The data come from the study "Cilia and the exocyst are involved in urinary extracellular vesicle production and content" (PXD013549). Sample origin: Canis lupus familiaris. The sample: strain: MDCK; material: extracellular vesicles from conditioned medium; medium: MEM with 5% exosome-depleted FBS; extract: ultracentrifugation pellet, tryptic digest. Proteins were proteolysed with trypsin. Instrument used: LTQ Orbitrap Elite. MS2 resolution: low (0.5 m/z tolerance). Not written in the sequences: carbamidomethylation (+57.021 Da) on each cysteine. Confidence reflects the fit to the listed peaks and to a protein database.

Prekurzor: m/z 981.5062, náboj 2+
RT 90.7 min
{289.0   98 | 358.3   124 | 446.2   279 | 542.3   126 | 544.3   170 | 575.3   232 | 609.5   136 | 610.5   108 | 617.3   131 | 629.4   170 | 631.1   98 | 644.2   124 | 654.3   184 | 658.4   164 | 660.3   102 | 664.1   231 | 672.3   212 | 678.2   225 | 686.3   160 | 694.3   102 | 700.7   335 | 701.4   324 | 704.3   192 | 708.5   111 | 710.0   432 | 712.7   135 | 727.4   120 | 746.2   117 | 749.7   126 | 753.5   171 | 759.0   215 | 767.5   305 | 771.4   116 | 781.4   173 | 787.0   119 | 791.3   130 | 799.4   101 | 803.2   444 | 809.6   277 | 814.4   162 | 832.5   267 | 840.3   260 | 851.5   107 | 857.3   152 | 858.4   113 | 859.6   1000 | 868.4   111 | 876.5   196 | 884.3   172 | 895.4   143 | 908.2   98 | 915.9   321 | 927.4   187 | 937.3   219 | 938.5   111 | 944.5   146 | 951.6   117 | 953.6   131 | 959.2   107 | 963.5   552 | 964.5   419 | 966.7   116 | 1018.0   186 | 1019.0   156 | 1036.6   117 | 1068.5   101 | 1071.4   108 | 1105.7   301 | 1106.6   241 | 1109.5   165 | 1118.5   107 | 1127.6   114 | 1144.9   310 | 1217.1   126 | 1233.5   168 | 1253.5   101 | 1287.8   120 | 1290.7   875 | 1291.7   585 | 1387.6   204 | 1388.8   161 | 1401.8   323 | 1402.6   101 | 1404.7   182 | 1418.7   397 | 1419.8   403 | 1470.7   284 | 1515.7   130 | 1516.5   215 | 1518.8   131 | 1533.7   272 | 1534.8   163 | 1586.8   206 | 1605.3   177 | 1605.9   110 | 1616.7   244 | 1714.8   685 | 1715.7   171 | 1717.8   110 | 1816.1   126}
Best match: MLLADQGQSWKEEVVTK, very high, 99%
Monoisotopic mass: 1960.9928 Da | Error: +2.6 ppm | Bond coverage: 14 of 16 | Stretches of unproven order: T16-K17
Peak labels:
- 859.6: y15(2+)
- 1290.7: y11
- 1714.8: b15
- 1291.7: y11 iso1
- 803.2: y14(2+)
- 710.0: y12(2+)
- 1419.8: y12 iso1
- 1418.7: y12
- 915.9: y16(2+)
- 767.5: y13(2+)
- 1105.7: y9
- 446.2: y4
- 1533.7: y13
- 832.5: y7
- 1106.6: y9 iso1
- 575.3: y5
- 672.3: b6
- 1387.6: b12
- 704.3: y6
- 927.4: b9-NH3
- 654.3: b6-H2O
- 1715.7: b15 iso1
- 544.3: b5
- 1233.5: y10
- 1534.8: y13 iso1
- 814.4: y7-H2O
- 1388.8: b12 iso1
- 944.5: b9
- 617.3: y10(2+)
- 358.3: b3
- 1717.8: y15